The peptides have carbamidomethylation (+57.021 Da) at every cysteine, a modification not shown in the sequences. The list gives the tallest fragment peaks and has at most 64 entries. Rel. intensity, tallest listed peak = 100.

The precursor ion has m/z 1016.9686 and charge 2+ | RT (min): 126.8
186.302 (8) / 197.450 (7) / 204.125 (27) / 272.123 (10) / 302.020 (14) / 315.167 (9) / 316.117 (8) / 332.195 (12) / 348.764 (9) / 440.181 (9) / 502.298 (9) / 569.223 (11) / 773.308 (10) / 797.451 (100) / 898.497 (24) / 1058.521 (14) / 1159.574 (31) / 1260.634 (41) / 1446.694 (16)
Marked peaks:
y3 332.195
y5 502.298
y8 797.451
y9 898.497
y10 1058.521
y11 1159.574
y12 1260.634
y13 1446.694
b3 272.123
b7 773.308
y3-NH3 315.167
b5-H2O 440.181
b6-H2O 569.223
Putative peptide: EAAADEWTTCTPPTGLQGK (very high)
Formula: C86H133N23O32S
Backbone bonds with an ion: 9 of 18
From protein: Titin (TTN, Q8WZ42)
Protein positions: 25970-25988
Organism: Homo sapiens
Precursor neutral mass: 2031.923 Da
Order not fixed by the main ion series: E1-A3, A4-E6, P12-T14, G15-L16, Q17-K19

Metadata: Organism(s): Homo sapiens. Sample conditions: run type: pooled QC; method: Q Exactive HF-X, label-free data-dependent acquisition, unfractionated. The protease here was trypsin. These are HCD spectra.